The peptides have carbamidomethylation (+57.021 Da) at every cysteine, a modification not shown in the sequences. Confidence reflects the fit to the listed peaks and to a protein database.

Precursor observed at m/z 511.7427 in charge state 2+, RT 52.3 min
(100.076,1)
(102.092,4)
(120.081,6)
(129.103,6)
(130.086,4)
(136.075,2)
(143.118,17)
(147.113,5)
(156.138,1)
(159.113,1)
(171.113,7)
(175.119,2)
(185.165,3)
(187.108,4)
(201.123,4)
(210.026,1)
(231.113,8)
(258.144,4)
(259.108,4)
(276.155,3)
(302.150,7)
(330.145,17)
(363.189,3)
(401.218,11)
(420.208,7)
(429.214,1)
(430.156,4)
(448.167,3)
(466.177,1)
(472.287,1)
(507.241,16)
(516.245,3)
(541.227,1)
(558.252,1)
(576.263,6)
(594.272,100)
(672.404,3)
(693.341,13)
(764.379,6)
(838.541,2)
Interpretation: [Gln->pyro-Glu]-QFAVSSGSEK
Posterior probability: 99%
Modified residues: cyclisation to pyroglutamate on the N-terminus; Formula: C44H67N11O17; Monoisotopic mass: 1021.4716 Da; Precursor error: -0.8 ppm; Explained intensity: 88%; Protein: Intersectin-2 (ITSN2, Q9NZM3); Residues whose order the peaks leave open: Q1-F2
Labelled peaks:
594.272 y6
143.118 int AV-CO
330.145 b3
507.241 y5
693.341 y7
401.218 a4
231.113 a2
171.113 int AV
302.150 a3
420.208 y4
764.379 y8
576.263 y6-H2O
120.081 F immonium
129.103 y1-H2O
147.113 y1
258.144 y2-H2O
187.108 int VS
259.108 b2
130.086 y1-NH3
516.245 b5
276.155 y2
363.189 y3
429.214 b4
159.113 int VS-CO

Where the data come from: Derived from Homo sapiens. The study compares tyrosine phosphorylation signaling triggered by the related cytokines IL-2 and IL-15 in leukemic CD4+ T-cells. Triple SILAC-labelled Kit225 cells were left unstimulated, or stimulated with IL-2 or IL-15 for 5 min, then combined 1:1:1. Phosphotyrosine proteins were immunoprecipitated and gel-fractionated, with or without TiO2 phosphopeptide enrichment, in two biological replicates. Recorded for this sample: strain: Kit225; material: T-cells; silac mix: unstimulated (light), IL-2 5 min (medium), IL-15 5 min (heavy); method: triple SILAC, Q Exactive; extract: phosphotyrosine immunoprecipitation. Proteins were proteolysed with trypsin. The fragmentation method was HCD.